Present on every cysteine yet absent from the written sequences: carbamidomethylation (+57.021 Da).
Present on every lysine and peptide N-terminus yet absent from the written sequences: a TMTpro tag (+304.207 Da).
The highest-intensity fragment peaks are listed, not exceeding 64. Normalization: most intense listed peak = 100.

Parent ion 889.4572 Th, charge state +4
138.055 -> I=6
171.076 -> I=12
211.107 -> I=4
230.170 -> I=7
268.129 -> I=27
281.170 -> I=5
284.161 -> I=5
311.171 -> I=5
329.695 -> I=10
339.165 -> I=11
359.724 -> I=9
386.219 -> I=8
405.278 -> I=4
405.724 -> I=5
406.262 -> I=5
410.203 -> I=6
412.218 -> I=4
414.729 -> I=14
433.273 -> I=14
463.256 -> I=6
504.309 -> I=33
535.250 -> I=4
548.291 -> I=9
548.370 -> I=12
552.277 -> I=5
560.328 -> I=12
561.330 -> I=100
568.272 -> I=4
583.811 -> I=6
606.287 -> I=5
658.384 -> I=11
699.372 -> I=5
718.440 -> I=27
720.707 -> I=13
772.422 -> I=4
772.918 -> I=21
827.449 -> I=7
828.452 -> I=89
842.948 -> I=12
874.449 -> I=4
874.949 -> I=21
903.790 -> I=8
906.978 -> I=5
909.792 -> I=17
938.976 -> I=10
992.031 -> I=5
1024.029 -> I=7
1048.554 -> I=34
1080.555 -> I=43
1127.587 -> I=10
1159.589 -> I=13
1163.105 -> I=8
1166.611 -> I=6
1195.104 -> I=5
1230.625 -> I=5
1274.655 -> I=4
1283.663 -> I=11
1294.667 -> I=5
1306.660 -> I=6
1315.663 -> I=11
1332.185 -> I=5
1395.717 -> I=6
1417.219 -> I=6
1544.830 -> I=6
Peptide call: GAAGPP(ox)GPP(ox)GAAGTP(ox)GLQGM(ox)P(ox)GERGGLGSP(ox)GPK
Match probability: 75%
Observed mass: 3553.800 Da
What each peak is: y2 at 548.37; y4 at 718.44; y4++ at 359.72; y13 at 1544.83; y13++ at 772.92; y15++ at 874.95; y16++ at 938.98; y18++ at 1024.03; y19++ at 1080.56; y19+++ at 720.71; y21++ at 1159.59; y22++ at 1195.10; y23++ at 1230.63; y25++ at 1315.66; y26+++ at 909.79; b2 at 433.27; b3 at 504.31; b4 at 561.33; b5 at 658.38; b7 at 828.45; b11 at 1166.61; b13 at 1294.67; b14 at 1395.72; y15-CH4SO++ at 842.95; y16-CH4SO++ at 906.98; y18-CH4SO++ at 992.03; y19-CH4SO++ at 1048.55; y21-CH4SO++ at 1127.59; y22-CH4SO++ at 1163.11; y25-CH4SO++ at 1283.66; y25-H2O++ at 1306.66; a2 at 405.28; internal-P(ox)G at 171.08; internal-PP(ox) at 211.11; internal-GPP(ox) at 268.13; internal-P(ox)GL at 284.16; internal-AGPP(ox) at 339.17; internal-PP(ox)GAA at 410.20; internal-P(ox)GLQ at 412.22; internal-PP(ox)GPP(ox)G at 535.25

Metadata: The sample derives from Homo sapiens. Proteins were subjected to digestion with trypsin. Acquisition details: instrument Orbitrap Exploris 480, fragmentation HCD.